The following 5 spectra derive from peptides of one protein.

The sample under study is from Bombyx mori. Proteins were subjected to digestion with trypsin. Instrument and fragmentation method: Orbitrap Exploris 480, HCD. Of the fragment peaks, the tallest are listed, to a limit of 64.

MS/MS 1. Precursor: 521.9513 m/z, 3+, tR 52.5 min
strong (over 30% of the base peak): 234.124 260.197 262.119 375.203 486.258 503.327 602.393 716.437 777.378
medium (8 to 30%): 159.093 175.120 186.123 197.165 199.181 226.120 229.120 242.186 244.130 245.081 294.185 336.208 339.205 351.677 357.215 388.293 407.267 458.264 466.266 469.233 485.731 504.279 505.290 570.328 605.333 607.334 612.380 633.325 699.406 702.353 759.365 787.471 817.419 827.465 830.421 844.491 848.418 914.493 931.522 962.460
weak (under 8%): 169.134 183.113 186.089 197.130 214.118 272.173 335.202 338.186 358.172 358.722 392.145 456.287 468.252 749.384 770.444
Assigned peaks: 186.089 -> int(AN) | 186.123 -> int(NV-CO) | 214.118 -> int(NV) | 229.120 -> int(LD) | 242.186 -> b2 | 244.130 -> int(DK) | 260.197 -> y2 | 339.205 -> b3-H2O | 351.677 -> b6-H2O++ | 357.215 -> b3 | 358.722 -> y6++ | 388.293 -> y3 | 392.145 -> int(DEF) | 458.264 -> a4 | 466.266 -> y9++ | 468.252 -> b4-H2O | 469.233 -> b4-NH3 | 486.258 -> b4 | 503.327 -> y4 | 602.393 -> y5 | 605.333 -> a5 | 633.325 -> b5 | 699.406 -> y6-NH3 | 702.353 -> b6-H2O | 716.437 -> y6 | 749.384 -> a7 | 759.365 -> b7-H2O | 770.444 -> y7-NH3 | 777.378 -> b7 | 787.471 -> y7 | 827.465 -> y8-NH3 | 844.491 -> y8 | 848.418 -> b8 | 914.493 -> y9-NH3 | 931.522 -> y9 | 962.460 -> b9
Peptide: KLDEFSGANVDKLK
Match probability: 99%
Lower-ranked matches: none

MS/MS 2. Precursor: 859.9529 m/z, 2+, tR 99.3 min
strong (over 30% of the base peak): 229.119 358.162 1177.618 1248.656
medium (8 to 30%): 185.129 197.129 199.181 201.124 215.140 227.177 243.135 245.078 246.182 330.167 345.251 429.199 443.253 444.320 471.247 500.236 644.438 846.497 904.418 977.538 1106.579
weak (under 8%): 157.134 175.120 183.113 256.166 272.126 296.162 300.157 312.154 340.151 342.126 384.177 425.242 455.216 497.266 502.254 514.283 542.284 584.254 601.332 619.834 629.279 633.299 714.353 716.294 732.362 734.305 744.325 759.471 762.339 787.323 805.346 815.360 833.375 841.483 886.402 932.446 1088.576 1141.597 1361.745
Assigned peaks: 157.134 -> int(IA-CO) | 185.129 -> int(IA) | 201.124 -> a2 | 215.140 -> int(EI-CO) | 229.119 -> b2 | 243.135 -> int(EI) | 245.078 -> int(DE) | 246.182 -> y2 | 256.166 -> int(IAA) | 272.126 -> int(AAE) | 330.167 -> a3 | 340.151 -> b3-H2O | 345.251 -> y3 | 358.162 -> b3 | 429.199 -> int(DEIA) | 443.253 -> a4 | 444.320 -> y4 | 471.247 -> b4 | 542.284 -> b5 | 644.438 -> y6 | 759.471 -> y7 | 846.497 -> y8 | 977.538 -> y9 | 1088.576 -> y10-H2O | 1106.579 -> y10 | 1177.618 -> y11 | 1248.656 -> y12 | 1361.745 -> y13
Peptide: LDEIAAEMSDSIVVVK
Match probability: 99%
Lower-ranked matches: none

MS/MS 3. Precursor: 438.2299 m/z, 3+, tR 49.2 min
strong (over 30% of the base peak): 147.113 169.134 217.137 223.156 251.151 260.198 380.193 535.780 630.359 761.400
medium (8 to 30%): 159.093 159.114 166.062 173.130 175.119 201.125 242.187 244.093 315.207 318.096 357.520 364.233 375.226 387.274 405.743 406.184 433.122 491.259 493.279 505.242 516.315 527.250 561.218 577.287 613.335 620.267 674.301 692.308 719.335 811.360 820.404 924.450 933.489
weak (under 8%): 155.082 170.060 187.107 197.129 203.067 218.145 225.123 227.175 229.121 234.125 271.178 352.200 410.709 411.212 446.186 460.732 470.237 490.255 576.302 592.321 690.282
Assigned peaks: 147.113 -> y1 | 225.123 -> b2-H2O | 242.187 -> y2-H2O | 260.198 -> y2 | 318.096 -> int(DSD) | 352.200 -> a3 | 357.520 -> y9+++ | 364.233 -> int(IHI) | 375.226 -> y3 | 380.193 -> b3 | 410.709 -> y7++ | 411.212 -> y7++ M+1 | 433.122 -> int(DSDD) | 446.186 -> int(KDSD) | 460.732 -> b8-H2O++ | 490.255 -> y4 | 493.279 -> b4 | 527.250 -> b9++ | 535.780 -> y9++ | 577.287 -> y5 | 592.321 -> y10++ | 674.301 -> y6-H2O | 692.308 -> y6 | 820.404 -> y7 | 933.489 -> y8
Peptide: [+42.0106]-SIHIKDSDDLK
Match probability: 99%
Lower-ranked matches: none

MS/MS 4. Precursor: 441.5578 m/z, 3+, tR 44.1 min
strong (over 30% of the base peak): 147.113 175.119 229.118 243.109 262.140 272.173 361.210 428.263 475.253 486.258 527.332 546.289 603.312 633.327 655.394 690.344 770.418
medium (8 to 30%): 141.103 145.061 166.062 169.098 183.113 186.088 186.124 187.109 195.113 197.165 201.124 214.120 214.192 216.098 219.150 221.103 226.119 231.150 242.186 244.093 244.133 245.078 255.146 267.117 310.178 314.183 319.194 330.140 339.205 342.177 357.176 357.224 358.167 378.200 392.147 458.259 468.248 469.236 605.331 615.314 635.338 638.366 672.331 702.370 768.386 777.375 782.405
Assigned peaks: 145.061 -> int(SG) | 147.113 -> y1 | 186.088 -> int(AN) | 186.124 -> int(NV-CO) | 214.120 -> int(NV) | 214.192 -> a2 | 216.098 -> int(SGA) | 242.186 -> b2 | 243.109 -> int(GAN) | 244.133 -> y2-H2O | 245.078 -> int(DE) | 262.140 -> y2 | 330.140 -> int(SGAN) | 339.205 -> b3-H2O | 342.177 -> int(GANV) | 361.210 -> y3 | 392.147 -> int(DEF) | 458.259 -> a4 | 468.248 -> b4-H2O | 475.253 -> y4 | 486.258 -> b4 | 546.289 -> y5 | 603.312 -> y6 | 605.331 -> a5 | 615.314 -> b5-H2O | 633.327 -> b5 | 672.331 -> y7-H2O | 690.344 -> y7 | 777.375 -> b7
Peptide: KLDEFSGANVDK
Match probability: 99%
Lower-ranked matches: none
Probably mixed in: IDQVGVPR (2+, m/z 442.25): 175.119 -> y1 | 229.118 -> b2 | 272.173 -> y2 | 357.176 -> b3 | 428.263 -> y4 | 527.332 -> y5 | 655.394 -> y6 | 770.418 -> y7

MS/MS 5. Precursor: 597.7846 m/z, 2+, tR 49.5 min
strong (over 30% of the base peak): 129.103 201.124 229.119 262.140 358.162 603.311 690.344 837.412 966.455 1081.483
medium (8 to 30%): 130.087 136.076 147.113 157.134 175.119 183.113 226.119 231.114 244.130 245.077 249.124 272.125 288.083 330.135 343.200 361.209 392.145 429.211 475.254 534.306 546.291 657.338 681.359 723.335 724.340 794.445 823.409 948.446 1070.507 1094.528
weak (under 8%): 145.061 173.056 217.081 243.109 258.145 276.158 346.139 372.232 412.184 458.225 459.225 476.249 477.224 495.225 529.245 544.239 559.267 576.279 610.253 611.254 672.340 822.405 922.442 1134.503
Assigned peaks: 129.103 -> y1-H2O | 130.087 -> y1-NH3 | 145.061 -> int(SG) | 147.113 -> y1 | 201.124 -> a2 | 217.081 -> int(DE-CO) | 229.119 -> b2 | 243.109 -> int(GAN) | 244.130 -> y2-H2O | 245.077 -> int(DE) | 262.140 -> y2 | 343.200 -> y3-H2O | 358.162 -> b3 | 361.209 -> y3 | 392.145 -> int(DEF) | 458.225 -> y4-NH3 | 475.254 -> y4 | 546.291 -> y5 | 603.311 -> y6 | 690.344 -> y7 | 837.412 -> y8 | 948.446 -> y9-H2O | 966.455 -> y9 | 1081.483 -> y10
Peptide: LDEFSGANVDK
Match probability: 99%
Lower-ranked matches: none

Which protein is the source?
Thioredoxin (778509, A0FDR1).

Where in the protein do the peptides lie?
SIHIKDSDDLK (2-12), LDEIAAEMSDSIVVVK (42-57), KLDEFSGANVDK (86-97), KLDEFSGANVDKLK (86-99), LDEFSGANVDK (87-97).

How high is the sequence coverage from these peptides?
Sequence coverage is 39% (41 of 106 residues).